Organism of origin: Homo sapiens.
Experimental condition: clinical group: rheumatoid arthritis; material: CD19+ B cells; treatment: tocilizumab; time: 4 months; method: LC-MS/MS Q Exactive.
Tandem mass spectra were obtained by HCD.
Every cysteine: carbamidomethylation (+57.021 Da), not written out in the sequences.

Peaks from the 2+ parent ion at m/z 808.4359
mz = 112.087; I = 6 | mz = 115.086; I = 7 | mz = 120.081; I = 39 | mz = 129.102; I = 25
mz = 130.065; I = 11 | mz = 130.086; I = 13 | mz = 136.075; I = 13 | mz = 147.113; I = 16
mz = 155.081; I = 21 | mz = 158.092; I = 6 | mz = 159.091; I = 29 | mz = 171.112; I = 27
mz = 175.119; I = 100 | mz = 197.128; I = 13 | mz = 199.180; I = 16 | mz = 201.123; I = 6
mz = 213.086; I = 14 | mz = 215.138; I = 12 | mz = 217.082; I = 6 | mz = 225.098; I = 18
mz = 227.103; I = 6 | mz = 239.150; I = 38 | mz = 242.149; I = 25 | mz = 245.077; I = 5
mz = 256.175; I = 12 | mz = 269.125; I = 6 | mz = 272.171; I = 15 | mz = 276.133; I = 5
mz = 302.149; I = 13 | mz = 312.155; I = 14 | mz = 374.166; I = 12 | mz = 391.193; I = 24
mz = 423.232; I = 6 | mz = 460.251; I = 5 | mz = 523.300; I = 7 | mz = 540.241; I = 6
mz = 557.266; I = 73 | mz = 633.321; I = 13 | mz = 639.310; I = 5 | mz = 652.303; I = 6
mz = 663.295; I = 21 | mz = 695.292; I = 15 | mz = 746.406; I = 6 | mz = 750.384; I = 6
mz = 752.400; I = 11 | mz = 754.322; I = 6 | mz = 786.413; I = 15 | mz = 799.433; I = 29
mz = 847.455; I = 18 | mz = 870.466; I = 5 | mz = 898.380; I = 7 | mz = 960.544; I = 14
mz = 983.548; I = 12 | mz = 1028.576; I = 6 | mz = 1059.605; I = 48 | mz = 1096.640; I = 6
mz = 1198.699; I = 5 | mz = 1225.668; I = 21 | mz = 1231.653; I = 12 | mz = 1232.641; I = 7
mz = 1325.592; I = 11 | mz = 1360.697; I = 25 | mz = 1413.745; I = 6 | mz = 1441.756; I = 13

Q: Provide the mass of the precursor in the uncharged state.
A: It comes to 1614.857 Da, via (m/z − 1.00728) × 2.

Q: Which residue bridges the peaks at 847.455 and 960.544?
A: Peak-to-peak difference 113.089; matches leucine or isoleucine (L/I), residue mass 113.084.

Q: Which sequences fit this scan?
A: VREGDVLTLLESER (99%)

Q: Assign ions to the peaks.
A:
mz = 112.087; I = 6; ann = imm(R-17) | mz = 115.086; I = 7; ann = ? | mz = 120.081; I = 39; ann = ? | mz = 129.102; I = 25; ann = ?
mz = 130.065; I = 11; ann = ? | mz = 130.086; I = 13; ann = ? | mz = 136.075; I = 13; ann = ? | mz = 147.113; I = 16; ann = ?
mz = 155.081; I = 21; ann = ? | mz = 158.092; I = 6; ann = y1-17 | mz = 159.091; I = 29; ann = ? | mz = 171.112; I = 27; ann = ?
mz = 175.119; I = 100; ann = y1 | mz = 197.128; I = 13; ann = int LT-18 | mz = 199.180; I = 16; ann = ? | mz = 201.123; I = 6; ann = ?
mz = 213.086; I = 14; ann = ? | mz = 215.138; I = 12; ann = int LT | mz = 217.082; I = 6; ann = int ES | mz = 225.098; I = 18; ann = ?
mz = 227.103; I = 6; ann = ? | mz = 239.150; I = 38; ann = b2-17 | mz = 242.149; I = 25; ann = ? | mz = 245.077; I = 5; ann = ?
mz = 256.175; I = 12; ann = b2 | mz = 269.125; I = 6; ann = ? | mz = 272.171; I = 15; ann = ? | mz = 276.133; I = 5; ann = ?
mz = 302.149; I = 13; ann = ? | mz = 312.155; I = 14; ann = ? | mz = 374.166; I = 12; ann = y3-17 | mz = 391.193; I = 24; ann = y3
mz = 423.232; I = 6; ann = ? | mz = 460.251; I = 5; ann = ? | mz = 523.300; I = 7; ann = ? | mz = 540.241; I = 6; ann = b5-17
mz = 557.266; I = 73; ann = b5 | mz = 633.321; I = 13; ann = y5 | mz = 639.310; I = 5; ann = b6-17 | mz = 652.303; I = 6; ann = ?
mz = 663.295; I = 21; ann = ? | mz = 695.292; I = 15; ann = ? | mz = 746.406; I = 6; ann = y6 | mz = 750.384; I = 6; ann = y13-17^2+
mz = 752.400; I = 11; ann = b7-17 | mz = 754.322; I = 6; ann = ? | mz = 786.413; I = 15; ann = ? | mz = 799.433; I = 29; ann = precursor-18^2+
mz = 847.455; I = 18; ann = y7 | mz = 870.466; I = 5; ann = b8 | mz = 898.380; I = 7; ann = ? | mz = 960.544; I = 14; ann = y8
mz = 983.548; I = 12; ann = b9 | mz = 1028.576; I = 6; ann = ? | mz = 1059.605; I = 48; ann = y9 | mz = 1096.640; I = 6; ann = b10
mz = 1198.699; I = 5; ann = ? | mz = 1225.668; I = 21; ann = b11 | mz = 1231.653; I = 12; ann = y11 | mz = 1232.641; I = 7; ann = ?
mz = 1325.592; I = 11; ann = ? | mz = 1360.697; I = 25; ann = y12 | mz = 1413.745; I = 6; ann = ? | mz = 1441.756; I = 13; ann = b13